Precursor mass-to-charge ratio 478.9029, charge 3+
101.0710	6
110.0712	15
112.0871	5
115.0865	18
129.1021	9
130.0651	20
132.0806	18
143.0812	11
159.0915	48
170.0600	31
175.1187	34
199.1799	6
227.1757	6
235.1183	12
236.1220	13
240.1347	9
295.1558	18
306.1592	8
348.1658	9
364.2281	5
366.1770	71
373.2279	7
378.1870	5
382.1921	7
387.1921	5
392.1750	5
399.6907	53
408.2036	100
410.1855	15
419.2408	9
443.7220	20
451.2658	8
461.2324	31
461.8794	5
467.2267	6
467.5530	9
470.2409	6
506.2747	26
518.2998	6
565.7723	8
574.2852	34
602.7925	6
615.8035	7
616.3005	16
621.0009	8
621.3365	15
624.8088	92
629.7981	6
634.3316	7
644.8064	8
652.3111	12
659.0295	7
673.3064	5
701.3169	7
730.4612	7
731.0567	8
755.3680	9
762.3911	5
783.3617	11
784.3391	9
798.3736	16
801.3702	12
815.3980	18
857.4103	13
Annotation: {"immonium Q": 101.0710, "immonium R-NH3": 112.0871, "immonium W": 159.0915, "y1": 175.1187, "y2": 306.1592, "y3": 419.2408, "y4": 506.2747, "y9-NH3++": 565.7723, "y9++": 574.2852, "y10-H2O++": 615.8035, "y10-NH3++": 616.3005, "y10++": 624.8088, "y5": 634.3316, "b5": 673.3064, "y6": 762.3911, "b6-NH3": 784.3391, "b6": 801.3702}
Candidates, best first: {"WTNRDQQSLMR": "firm"}
Chemical formula: C59H95N21O19S
Precursor mass error: +2.4 ppm
Bond coverage: 8 of 10
Protein's organism: Akkermansia muciniphila
Neutral mass: 1433.687 Da
Residues the ladder does not order: N3-D5

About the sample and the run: Sampled organism(s): Akkermansia muciniphila ATCC BAA-835. Sample details: strain: MucT (ATCC BAA-835); material: cells; medium: basal medium; treatment: vehicle control; time: 12 h. Proteins were proteolysed with trypsin. Acquired on Orbitrap Exploris 480 with HCD.